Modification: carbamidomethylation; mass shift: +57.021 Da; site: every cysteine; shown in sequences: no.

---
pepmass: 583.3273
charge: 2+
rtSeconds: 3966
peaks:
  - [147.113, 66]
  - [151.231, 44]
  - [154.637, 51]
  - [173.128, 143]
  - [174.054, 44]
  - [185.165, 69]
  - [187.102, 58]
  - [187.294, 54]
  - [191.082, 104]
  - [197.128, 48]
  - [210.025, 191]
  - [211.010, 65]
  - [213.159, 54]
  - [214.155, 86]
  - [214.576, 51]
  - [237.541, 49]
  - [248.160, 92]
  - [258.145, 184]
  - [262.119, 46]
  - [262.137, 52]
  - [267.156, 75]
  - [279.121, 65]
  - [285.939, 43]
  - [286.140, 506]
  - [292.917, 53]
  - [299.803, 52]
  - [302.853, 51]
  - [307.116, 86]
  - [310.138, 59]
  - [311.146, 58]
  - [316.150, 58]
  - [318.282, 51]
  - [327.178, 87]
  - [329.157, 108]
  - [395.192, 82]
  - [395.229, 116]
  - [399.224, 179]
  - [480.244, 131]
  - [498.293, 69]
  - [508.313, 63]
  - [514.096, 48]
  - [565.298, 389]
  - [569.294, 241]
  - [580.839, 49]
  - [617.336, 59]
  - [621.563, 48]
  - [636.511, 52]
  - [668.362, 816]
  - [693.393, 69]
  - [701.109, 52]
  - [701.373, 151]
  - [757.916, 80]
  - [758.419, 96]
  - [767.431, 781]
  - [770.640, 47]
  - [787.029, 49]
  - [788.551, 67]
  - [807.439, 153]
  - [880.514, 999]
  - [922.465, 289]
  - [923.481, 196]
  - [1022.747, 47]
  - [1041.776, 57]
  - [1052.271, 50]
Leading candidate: DGILVVSYATK, 0.99
PTMs: none
Elemental formula: C53H88N12O17
Mass error: +0.9 ppm
Bonds covered: 6 of 10
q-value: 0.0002
Protein match: Uncharacterized protein (cbdbA1138, A0A916NVH5)
Location: 37-47
Species: Dehalococcoides mccartyi
Measured neutral mass: 1164.640 Da
Residues whose order the peaks leave open: D1-I3, S7-A9
Annotation: y1 147.113 | LV-28 internal 185.165 | LV internal 213.159 | y2 248.160 | a3 258.145 | b3 286.140 | b4 399.224 | b5 498.293 | y5 569.294 | y6 668.362 | y7 767.431 | y8 880.514

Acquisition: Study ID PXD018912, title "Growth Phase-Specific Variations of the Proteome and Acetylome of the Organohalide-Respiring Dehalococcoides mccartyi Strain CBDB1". Taxonomy: Dehalococcoides mccartyi CBDB1. Urea lysis with freeze/thaw and sonication, DTT/IAA, trypsin digestion, C18 desalting; acetyl-lysine peptides enriched with PTMScan antibody beads; nanoLC C18 100 min gradient, Orbitrap Fusion or Q Exactive HF, HCD data-dependent acquisition. Experimental condition: strain: CBDB1; material: cells; medium: carbonate-buffered synthetic medium with acetate, hydrogen and 1,2,3-trichlorobenzene. The peptides result from digestion with trypsin.